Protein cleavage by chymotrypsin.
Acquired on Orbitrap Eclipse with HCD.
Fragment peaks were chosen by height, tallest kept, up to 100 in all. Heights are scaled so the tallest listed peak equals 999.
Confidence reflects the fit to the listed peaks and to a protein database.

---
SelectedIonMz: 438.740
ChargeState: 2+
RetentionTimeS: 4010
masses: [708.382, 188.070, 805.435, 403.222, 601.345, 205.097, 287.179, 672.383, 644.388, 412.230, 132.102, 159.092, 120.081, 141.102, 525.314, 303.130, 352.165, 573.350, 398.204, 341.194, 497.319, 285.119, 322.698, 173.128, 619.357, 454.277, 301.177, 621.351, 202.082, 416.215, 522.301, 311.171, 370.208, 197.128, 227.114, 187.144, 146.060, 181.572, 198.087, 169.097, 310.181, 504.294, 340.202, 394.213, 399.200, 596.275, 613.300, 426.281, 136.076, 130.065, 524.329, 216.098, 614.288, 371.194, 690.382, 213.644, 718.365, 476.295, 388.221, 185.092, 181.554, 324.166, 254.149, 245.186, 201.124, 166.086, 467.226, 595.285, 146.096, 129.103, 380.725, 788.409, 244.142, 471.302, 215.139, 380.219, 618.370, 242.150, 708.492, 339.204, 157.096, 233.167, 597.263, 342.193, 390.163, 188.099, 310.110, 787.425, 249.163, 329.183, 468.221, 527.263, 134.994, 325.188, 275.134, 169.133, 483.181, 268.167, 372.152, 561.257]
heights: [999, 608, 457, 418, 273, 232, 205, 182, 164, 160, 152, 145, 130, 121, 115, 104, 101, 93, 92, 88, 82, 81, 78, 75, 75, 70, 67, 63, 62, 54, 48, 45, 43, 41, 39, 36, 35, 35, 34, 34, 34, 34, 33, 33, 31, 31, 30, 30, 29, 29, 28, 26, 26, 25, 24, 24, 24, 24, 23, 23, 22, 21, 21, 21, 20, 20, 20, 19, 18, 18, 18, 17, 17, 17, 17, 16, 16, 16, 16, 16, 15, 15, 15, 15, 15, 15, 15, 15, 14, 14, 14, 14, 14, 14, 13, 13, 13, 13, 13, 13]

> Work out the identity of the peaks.
205.097 -> y1 +W | 352.165 -> y2 +F | 621.351 -> y4 +RI | 708.382 -> y5 +S | 805.435 -> y6 +P | 403.222 -> y6(2+) | 169.097 -> b2 +AP | 412.230 -> b4 +SR | 525.314 -> b5 +I | 672.383 -> b6 +F | 787.425 -> y6-H2O | 788.409 -> y6-NH3 | 141.102 -> a2 | 497.319 -> a5 | 644.388 -> a6 | 157.096 -> int PS-CO | 185.092 -> int PS | 244.142 -> int SR | 341.194 -> int PSR | 454.277 -> int PSRI | 504.294 -> int SRIF | 601.345 -> int PSRIF | 120.081 -> immonium F | 159.092 -> immonium W

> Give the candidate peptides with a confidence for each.
* APSRIFW, 0.99

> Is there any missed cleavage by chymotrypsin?
1, after F6.

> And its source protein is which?
Large ribosomal subunit protein uL13 (RPL13A, P40429), residues 75 to 81.